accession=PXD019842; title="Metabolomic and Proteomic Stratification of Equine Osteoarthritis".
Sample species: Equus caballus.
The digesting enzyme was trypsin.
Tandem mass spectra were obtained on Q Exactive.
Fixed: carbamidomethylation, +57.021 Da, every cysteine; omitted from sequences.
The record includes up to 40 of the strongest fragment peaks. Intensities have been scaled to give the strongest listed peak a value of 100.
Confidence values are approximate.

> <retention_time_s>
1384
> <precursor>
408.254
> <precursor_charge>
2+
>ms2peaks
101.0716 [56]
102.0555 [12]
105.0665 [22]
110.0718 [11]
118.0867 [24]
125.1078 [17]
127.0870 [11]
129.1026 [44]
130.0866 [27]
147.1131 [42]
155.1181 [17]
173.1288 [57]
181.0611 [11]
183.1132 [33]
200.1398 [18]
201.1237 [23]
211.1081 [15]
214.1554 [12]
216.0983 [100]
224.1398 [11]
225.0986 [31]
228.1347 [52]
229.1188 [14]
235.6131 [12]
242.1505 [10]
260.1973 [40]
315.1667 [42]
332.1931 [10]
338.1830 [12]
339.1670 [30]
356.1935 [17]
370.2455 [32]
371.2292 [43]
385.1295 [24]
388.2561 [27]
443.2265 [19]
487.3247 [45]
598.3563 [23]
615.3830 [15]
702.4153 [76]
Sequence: LSQVQLK - near certain, 99%
Chemical formula: C36H66N10O11
Calculated mass: 814.4913 Da
Explained intensity: 58%
Bonds covered: 6 of 6
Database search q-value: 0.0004
Measured neutral mass: 814.493 Da
Termini: one end was not made by the enzyme
Order taken from the database: none
Fragment matches:
702.4153: y6
173.1288: a2
101.0716: Imm-Q
487.3247: y4
129.1026: y1-H2O
371.2292: y3-NH3
315.1667: int SQV
147.1131: y1
260.1973: y2
183.1132: b2-H2O
370.2455: y3-H2O
388.2561: y3
130.0866: y1-NH3
598.3563: y5-NH3
201.1237: b2
443.2265: int SQVQ
356.1935: int QVQ
615.3830: y5